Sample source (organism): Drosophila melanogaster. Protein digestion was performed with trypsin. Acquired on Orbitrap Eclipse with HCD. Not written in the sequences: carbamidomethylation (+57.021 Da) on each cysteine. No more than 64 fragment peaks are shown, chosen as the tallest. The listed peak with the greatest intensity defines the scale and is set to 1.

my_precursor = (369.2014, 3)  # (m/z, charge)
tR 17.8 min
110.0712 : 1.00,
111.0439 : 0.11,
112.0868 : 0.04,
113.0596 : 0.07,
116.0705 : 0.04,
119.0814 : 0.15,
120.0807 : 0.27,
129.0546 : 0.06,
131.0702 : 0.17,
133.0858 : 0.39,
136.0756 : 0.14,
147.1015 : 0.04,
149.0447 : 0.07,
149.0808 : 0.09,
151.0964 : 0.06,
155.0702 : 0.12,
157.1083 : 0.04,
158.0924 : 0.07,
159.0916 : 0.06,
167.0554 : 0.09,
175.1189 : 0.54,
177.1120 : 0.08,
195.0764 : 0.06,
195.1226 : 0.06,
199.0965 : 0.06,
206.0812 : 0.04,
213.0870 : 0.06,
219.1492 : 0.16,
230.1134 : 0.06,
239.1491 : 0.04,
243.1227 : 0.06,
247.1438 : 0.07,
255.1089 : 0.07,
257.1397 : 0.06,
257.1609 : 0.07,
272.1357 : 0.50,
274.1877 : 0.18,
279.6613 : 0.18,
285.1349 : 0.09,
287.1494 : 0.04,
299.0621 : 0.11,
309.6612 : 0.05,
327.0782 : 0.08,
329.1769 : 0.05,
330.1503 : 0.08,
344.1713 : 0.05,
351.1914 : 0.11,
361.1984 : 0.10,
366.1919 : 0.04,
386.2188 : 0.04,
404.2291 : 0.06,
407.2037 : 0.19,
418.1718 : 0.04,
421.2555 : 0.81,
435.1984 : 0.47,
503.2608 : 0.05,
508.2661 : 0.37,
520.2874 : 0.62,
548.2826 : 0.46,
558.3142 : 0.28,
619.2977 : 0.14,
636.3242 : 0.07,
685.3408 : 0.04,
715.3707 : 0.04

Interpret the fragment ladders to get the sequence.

Since the precursor at m/z 369.2014 has charge 3+, its neutral mass is 1104.582 Da.

From a start of water plus a proton (19.018), the y ions read from the C-terminal end:
y1 175.1189: +156.1011 = R
y2 274.1877: +99.0688 = V
y3 421.2555: +147.0678 = F
y4 558.3142: +137.0587 = H
Remainder from the last y ion to MH+: 547.28 = a stretch that the mass alone does not identify

b ladder as read from the N-terminus, with a proton (1.007) as the base:
b2 272.1357: +271.1284 = a gap consistent with D + R
b3 435.1984: +163.0627 = Y
b4 548.2826: +113.0842 = L/I
b5 685.3408: +137.0582 = H
From the end of the b ladder to the whole peptide (MH+, less water): 402.24 = a stretch that the mass alone does not identify

Result: <271.1284>YLHFVR, incomplete where a mass is shown. L is written for L/I.

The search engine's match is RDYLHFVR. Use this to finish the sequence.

RD accounts for the 271.1284 gap (calc. 271.128).
Its calculated mass is 1104.583 Da, and the precursor gives 1104.582.

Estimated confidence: 99%
Peak assignments: 110.0712 (imm(H)), 421.2555 (y3), 520.2874 (a4), 175.1189 (y1), 272.1357 (b2), 435.1984 (b3), 548.2826 (b4), 558.3142 (y4), 120.0807 (imm(F)), 407.2037 (a3), 274.1877 (y2), 279.6613 (y4²⁺), 219.1492 (internal FV-CO), 136.0756 (imm(Y)), 285.1349 (internal HF), 255.1089 (b2-NH3), 158.0924 (y1-NH3), 257.1609 (y2-NH3), 247.1438 (internal FV), 257.1397 (internal HF-CO), 404.2291 (y3-NH3), 685.3408 (b5), 112.0868 (imm(R-NH3)), 418.1718 (b3-NH3), 157.1083 (y1-H2O)